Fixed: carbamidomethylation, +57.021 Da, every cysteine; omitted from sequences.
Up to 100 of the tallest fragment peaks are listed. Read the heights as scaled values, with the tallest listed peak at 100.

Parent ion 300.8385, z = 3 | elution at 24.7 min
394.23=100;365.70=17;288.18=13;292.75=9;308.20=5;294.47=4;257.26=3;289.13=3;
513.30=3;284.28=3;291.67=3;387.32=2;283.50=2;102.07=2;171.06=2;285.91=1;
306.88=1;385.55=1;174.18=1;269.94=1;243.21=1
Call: LGDNIGRR
Confidence in the match: very high, 99%
Elemental formula: C36H65N15O12
Monoisotopic mass: 899.4937 Da
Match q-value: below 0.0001
Protein: Protein RecA (recA, A6QGI4)
Location: 28-35
Fragment assignments:
ion	m/z
y5^2	308.20
y6^2	365.70
y7^2	394.23
b5	513.30

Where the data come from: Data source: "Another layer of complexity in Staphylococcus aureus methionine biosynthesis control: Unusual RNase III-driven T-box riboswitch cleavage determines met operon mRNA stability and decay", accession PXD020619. The sample material stems from Staphylococcus aureus subsp. aureus str. Newman. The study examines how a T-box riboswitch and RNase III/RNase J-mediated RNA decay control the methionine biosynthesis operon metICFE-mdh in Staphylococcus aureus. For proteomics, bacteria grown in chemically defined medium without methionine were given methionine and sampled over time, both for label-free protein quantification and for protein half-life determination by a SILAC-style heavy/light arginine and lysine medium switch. The digest was prepared with trypsin. Fragment ions were generated by CID. The fragment scans are low resolution (about ±0.5 m/z).